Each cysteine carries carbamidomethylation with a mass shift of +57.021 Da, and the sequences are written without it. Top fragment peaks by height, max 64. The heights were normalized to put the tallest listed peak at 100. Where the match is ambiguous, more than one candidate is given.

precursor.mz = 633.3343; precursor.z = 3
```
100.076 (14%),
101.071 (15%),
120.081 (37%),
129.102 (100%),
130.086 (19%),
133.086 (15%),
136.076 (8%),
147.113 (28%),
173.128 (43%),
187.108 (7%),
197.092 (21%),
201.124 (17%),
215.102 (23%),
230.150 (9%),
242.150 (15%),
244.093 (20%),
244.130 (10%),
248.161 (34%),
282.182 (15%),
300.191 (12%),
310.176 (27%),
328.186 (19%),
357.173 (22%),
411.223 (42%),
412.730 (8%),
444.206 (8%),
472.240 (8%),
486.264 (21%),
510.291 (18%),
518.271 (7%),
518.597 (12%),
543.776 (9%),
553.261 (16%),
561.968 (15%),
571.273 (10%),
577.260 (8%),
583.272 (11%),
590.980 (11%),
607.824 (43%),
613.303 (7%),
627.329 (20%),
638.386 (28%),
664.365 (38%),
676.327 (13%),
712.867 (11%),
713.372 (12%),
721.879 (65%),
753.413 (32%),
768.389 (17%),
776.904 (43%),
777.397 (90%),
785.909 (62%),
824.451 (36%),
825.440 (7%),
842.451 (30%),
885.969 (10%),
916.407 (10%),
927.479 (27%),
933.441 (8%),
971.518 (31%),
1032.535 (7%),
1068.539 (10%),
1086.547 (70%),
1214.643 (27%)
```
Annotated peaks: 100.076 [a1]; 101.071 [imm Q]; 120.081 [imm F]; 129.102 [y1-H2O]; 130.086 [y1-NH3]; 136.076 [imm Y]; 147.113 [y1]; 173.128 [int(SL-CO)]; 187.108 [a2]; 197.092 [b2-H2O]; 201.124 [int(SL)]; 215.102 [b2]; 230.150 [y2-H2O]; 242.150 [int(LQ)]; 244.093 [int(QD)]; 244.130 [int(KD)]; 248.161 [y2]; 300.191 [a3]; 310.176 [b3-H2O]; 328.186 [b3]; 411.223 [y3]; 412.730 [y7 2+]; 444.206 [int(SLQD)]; 472.240 [int(DIKD)]; 486.264 [y8 2+]; 510.291 [y4]; 543.776 [y9 2+]; 553.261 [b5-H2O]; 561.968 [y14 3+]; 571.273 [b5]; 590.980 [y15 3+]; 607.824 [y10 2+]; 627.329 [p-H2O 3+]; 638.386 [y5]; 664.365 [y11 2+]; 713.372 [y12-NH3 2+]; 721.879 [y12 2+]; 753.413 [y6]; 776.904 [y13-H2O 2+]; 777.397 [y13-NH3 2+]; 785.909 [y13 2+]; 824.451 [y7]; 842.451 [y14 2+]; 885.969 [y15 2+]; 927.479 [b8]; 971.518 [y8]; 1068.539 [y9-H2O]; 1086.547 [y9]; 1214.643 [y10]
First choice: [+27.9949]-VSLQDIKDFADKVYTK (75%) / VS[+27.9949]LQDIKDFADKVYTK (5%)
Neutral mass: 1896.981 Da

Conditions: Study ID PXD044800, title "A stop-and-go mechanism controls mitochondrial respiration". The origin of the sample is Saccharomyces cerevisiae. The proteins had been digested by trypsin. Instrument of acquisition: Orbitrap Exploris 480.